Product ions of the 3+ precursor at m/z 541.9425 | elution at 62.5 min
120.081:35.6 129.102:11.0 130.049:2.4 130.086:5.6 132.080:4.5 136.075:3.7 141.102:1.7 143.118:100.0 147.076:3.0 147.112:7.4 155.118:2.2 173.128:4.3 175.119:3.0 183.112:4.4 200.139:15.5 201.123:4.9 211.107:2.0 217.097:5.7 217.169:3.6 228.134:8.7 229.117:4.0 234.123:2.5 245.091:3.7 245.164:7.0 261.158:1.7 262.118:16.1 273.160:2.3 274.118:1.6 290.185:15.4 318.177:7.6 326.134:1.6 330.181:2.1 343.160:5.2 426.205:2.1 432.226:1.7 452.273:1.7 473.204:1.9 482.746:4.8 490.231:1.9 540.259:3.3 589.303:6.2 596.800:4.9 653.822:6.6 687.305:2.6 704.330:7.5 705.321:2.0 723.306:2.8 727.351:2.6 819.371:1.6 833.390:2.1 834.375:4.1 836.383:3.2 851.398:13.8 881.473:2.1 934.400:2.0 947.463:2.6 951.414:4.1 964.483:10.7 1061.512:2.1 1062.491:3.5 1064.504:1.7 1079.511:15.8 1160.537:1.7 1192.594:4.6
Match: (cam)-IFNLDLFDRDGNK (confidence 90%)
Chemical formula: C72H110N20O23; Theoretical neutral mass: 1622.8053 Da; Mass error: +0.2 ppm; Bond coverage: 11 of 12; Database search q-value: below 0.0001; Protein: Uncharacterized protein (PHATR_46917, B5Y470); Position in protein: 38-50; Precursor neutral mass: 1622.806 Da
Peak assignments: 147.11 = y1 +K | 261.16 = y2 +N | 589.30 = y5 +RDG | 704.33 = y6 +D | 851.40 = y7 +F | 426.21 = y7^2 | 964.48 = y8 +L | 482.75 = y8^2 | 1079.51 = y9 +D | 540.26 = y9^2 | 1192.59 = y10 +L | 596.80 = y10^2 | 727.35 = y12^2 +FN | 318.18 = b2 +(cam)-IF | 432.23 = b3 +N | 653.82 = b10^2 | 129.10 = y1-H2O | 130.09 = y1-NH3 | 687.31 = y6-NH3 | 833.39 = y7-H2O | 834.38 = y7-NH3 | 947.46 = y8-NH3 | 1062.49 = y9-NH3 | 143.12 = a1 | 290.19 = a2 | 200.14 = int. NL-CO | 201.12 = int. LD-CO | 228.13 = int. NL | 229.12 = int. LD | 234.12 = int. FN-CO | 262.12 = int. FN | 343.16 = int. NLD | 490.23 = int. FNLD | 120.08 = imm. F

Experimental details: This sample is of Phaeodactylum tricornutum origin. Conditions of this sample: material: cells. Enzyme: trypsin. MS/MS acquired on Q Exactive Plus.